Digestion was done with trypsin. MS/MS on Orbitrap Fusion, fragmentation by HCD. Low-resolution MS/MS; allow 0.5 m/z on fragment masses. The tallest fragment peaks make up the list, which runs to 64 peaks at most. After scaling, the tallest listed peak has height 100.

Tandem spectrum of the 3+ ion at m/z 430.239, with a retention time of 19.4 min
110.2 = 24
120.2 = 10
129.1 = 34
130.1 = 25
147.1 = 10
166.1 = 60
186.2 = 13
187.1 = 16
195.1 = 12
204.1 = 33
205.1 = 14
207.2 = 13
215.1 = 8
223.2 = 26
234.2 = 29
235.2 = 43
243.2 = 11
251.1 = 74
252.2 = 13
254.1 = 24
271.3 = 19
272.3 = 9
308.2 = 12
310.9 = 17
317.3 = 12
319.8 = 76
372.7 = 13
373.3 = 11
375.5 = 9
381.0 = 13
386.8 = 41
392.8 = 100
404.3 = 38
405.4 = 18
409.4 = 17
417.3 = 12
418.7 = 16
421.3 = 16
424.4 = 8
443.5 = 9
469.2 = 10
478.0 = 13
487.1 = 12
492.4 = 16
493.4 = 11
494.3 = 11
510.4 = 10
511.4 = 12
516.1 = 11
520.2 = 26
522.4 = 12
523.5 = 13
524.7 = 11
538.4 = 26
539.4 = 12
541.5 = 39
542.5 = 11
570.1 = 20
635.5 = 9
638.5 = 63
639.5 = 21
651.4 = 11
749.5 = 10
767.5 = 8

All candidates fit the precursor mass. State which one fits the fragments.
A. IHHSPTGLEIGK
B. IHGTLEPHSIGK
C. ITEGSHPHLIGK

Answer: B

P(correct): 0.99
Fragment ions:
y1 147.1
y2 204.1
y3 317.3
y4 404.3
y5 541.5
y6 638.5
y6^2+ 319.8
y7 767.5
y10^2+ 520.2
y11^3+ 392.8
b2 251.1
b3 308.2
b4 409.4
b5 522.4
b6 651.4
b8^2+ 443.5
b9^2+ 487.1
y1-18 129.1
y2-18 186.2
a2 223.2
imm. H 110.2
y5 13C 542.5
y6 13C 639.5